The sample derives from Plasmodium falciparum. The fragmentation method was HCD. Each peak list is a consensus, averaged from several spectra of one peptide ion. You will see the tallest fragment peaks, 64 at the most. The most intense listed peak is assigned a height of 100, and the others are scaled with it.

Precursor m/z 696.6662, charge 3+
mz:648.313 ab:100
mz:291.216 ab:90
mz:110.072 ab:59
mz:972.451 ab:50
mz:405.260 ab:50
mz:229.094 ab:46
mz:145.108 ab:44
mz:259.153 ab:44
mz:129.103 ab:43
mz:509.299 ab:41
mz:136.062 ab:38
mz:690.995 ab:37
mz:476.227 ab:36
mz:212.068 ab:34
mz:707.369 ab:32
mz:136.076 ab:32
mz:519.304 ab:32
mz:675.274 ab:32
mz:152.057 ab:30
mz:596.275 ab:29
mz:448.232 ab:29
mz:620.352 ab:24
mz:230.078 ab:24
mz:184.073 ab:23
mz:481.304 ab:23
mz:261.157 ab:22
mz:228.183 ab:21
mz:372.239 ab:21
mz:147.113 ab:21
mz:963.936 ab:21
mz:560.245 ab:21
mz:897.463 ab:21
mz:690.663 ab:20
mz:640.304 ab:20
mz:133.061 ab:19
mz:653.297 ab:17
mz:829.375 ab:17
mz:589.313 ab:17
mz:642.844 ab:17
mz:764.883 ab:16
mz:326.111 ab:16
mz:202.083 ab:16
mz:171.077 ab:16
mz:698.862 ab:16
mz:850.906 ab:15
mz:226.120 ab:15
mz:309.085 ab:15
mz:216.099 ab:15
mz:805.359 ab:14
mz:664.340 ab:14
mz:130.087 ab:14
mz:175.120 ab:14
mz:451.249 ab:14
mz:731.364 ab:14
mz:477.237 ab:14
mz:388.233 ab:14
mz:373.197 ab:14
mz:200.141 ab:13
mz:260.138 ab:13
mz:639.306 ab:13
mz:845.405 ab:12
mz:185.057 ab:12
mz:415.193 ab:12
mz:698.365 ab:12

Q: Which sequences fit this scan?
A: [+144.1021]-NEGDDEK[+144.1021]DNYTNNK[+144.1021]
Confidence: very high, 99%

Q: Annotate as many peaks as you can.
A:
- 291.216: y1 +K[+144.1021]
- 405.260: y2 +N
- 519.304: y3 +N
- 620.352: y4 +T
- 897.463: y6 +NY
- 642.844: y8 2+ +K[+144.1021]D
- 707.369: y9 2+ +E
- 764.883: y10 2+ +D
- 850.906: y12 2+ +GD
- 259.153: b1 +[+144.1021]-N
- 560.245: b4 +EGD
- 675.274: b5 +D
- 596.275: b8 2+ +EK[+144.1021]D
- 653.297: b9 2+ +N
- 388.233: y2-NH3
- 698.365: y9-H2O 2+
- 690.663: precursor-H2O 3+
- 690.995: precursor-NH3 3+
- 136.076: Imm-Y
- 145.108: whole tag
- 698.862: y9-H2O 2+ isotope

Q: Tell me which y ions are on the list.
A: y1, y2, y3, y4, y6, y8, y9, y10 and y12.

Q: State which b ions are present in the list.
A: b1, b4, b5, b8 and b9.

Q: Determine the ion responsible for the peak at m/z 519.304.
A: m/z 519.304: y3, the last 3 residues (NNK), charge 1+.